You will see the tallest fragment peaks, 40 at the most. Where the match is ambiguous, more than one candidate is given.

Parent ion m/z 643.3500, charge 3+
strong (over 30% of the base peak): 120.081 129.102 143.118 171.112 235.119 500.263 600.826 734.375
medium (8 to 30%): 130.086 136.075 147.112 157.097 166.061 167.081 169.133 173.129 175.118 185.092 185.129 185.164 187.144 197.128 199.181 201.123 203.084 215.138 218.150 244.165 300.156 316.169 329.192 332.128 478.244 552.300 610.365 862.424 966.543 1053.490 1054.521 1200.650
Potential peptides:
  GLEMALLPHLQDHNLVK [fairly confident, 90%]
Elemental formula: C86H142N24O24S
Monoisotopic mass: 1927.0350 Da
Matched intensity: 45%
Backbone bonds with an ion: 7 of 16
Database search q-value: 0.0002
Organism: Mus musculus
Measured neutral mass: 1927.028 Da
Fragment ions:
* 129.102 = y1-H2O
* 130.086 = y1-NH3
* 143.118 = a2
* 147.112 = y1
* 171.112 = b2
* 300.156 = b3
* 316.169 = internal MAL
* 332.128 = internal EMA
* 552.300 = y9^2
* 600.826 = y10^2
* 610.365 = y5
* 966.543 = y8
* 1200.650 = y10

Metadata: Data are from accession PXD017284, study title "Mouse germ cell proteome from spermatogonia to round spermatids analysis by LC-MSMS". Material from Mus musculus was analysed. Sample details: material: male germ cells; fraction: fraction 4. The enzyme used for digestion was trypsin. Instrument used: Q Exactive HF. Fragmentation used: HCD.